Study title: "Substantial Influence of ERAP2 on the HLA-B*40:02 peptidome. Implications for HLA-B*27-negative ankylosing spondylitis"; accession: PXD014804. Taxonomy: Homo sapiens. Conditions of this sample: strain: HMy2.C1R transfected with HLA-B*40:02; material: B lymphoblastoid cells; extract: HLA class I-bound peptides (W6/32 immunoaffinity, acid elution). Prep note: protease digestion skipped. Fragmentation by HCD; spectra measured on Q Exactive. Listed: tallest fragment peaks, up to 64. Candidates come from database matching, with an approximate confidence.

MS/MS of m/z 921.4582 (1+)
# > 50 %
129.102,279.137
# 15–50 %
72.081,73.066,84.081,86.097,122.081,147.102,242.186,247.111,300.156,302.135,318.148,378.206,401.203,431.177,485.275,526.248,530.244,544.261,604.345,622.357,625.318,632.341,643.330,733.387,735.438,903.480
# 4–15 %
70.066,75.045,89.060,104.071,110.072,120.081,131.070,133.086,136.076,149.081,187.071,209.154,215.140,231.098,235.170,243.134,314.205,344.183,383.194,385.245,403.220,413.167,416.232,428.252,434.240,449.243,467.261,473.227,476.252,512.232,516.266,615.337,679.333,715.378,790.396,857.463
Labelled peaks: 279.14: y(2) +M(ox)L, 378.21: y(3) +V, 449.24: y(4) +A, 679.33: y(6) +TE, 243.13: b(2) +IE, 344.18: b(3) +T, 473.23: b(4) +E, 544.26: b(5) +A, 643.33: b(6) +V, 314.21: y(3)-CH4SO, 385.25: y(4)-CH4SO, 526.25: b(5)-H2O, 625.32: b(6)-H2O, 215.14: a(2), 516.27: a(5), 615.34: a(6), 857.46: precursor-CH4SO, 300.16: internal-EAV, 302.14: internal-TEA, 318.15: internal-AVM(ox), 401.20: internal-TEAV, 431.18: internal-ETEA, 72.08: imm V, 86.10: imm L/I
Leading candidate: IETEAVM(ox)L
How sure: high, 99%
Close rivals: nothing close
Monoisotopic mass: 920.4525 Da
Precursor mass error: -1.7 ppm
Backbone bonds with an ion: 5 of 7
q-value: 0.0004
Organism: Homo sapiens
Precursor neutral mass: 920.451 Da